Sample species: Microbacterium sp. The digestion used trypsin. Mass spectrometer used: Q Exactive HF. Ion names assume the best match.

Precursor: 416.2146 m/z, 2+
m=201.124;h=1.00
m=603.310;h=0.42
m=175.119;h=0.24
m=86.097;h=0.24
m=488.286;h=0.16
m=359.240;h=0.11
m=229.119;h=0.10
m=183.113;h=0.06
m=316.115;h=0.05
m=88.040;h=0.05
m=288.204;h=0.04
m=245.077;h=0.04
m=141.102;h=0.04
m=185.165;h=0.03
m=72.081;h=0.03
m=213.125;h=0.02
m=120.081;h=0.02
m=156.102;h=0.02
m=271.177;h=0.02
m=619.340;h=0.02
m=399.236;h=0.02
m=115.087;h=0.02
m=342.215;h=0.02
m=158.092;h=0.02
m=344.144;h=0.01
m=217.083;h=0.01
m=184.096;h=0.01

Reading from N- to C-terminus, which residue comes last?
Arginine (R).

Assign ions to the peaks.
86.097 = L/I immonium; 88.040 = a1; 158.092 = y1-NH3; 175.119 = y1; 201.124 = a2; 217.083 = int(DE-CO); 229.119 = b2; 245.077 = int(DE); 271.177 = y2-NH3; 288.204 = y2; 316.115 = int(DEA); 342.215 = y3-NH3; 344.144 = b3; 359.240 = y3; 488.286 = y4; 603.310 = y5

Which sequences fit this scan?
DLDEALR
ID confidence: very high, 98%

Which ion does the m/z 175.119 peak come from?
The peak at m/z 175.119 is the ion y1, which here means the last residue (R), charge 1+.